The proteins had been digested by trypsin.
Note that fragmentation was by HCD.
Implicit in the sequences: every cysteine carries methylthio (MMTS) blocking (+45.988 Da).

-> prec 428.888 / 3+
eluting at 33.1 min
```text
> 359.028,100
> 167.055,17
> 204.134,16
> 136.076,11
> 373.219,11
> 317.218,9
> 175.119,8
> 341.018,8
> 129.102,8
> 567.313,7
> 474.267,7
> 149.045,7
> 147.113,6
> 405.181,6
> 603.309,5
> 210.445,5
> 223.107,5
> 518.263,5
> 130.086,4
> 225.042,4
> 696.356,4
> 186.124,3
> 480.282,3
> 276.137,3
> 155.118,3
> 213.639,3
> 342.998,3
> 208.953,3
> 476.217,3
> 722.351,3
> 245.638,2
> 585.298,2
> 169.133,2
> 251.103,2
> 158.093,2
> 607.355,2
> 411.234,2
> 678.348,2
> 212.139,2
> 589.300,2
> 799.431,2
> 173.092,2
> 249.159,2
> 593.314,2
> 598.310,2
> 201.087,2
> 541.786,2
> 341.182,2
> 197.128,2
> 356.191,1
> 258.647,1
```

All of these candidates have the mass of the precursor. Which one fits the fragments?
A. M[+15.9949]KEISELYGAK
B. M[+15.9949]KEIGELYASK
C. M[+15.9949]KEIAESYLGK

Pick C, M[+15.9949]KEIAESYLGK.

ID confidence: 0.99
Fragment annotation: 129.102 y(1)-H2O | 130.086 y(1)-NH3 | 136.076 Y immonium | 147.113 y(1) | 186.124 y(2)-H2O | 204.134 y(2) | 212.139 b(2)-CH4SO | 276.137 b(2) | 317.218 y(3) | 341.182 b(3)-CH4SO | 405.181 b(3) | 480.282 y(4) | 518.263 b(4) | 567.313 y(5) | 589.300 b(5) | 678.348 y(6)-H2O | 696.356 y(6)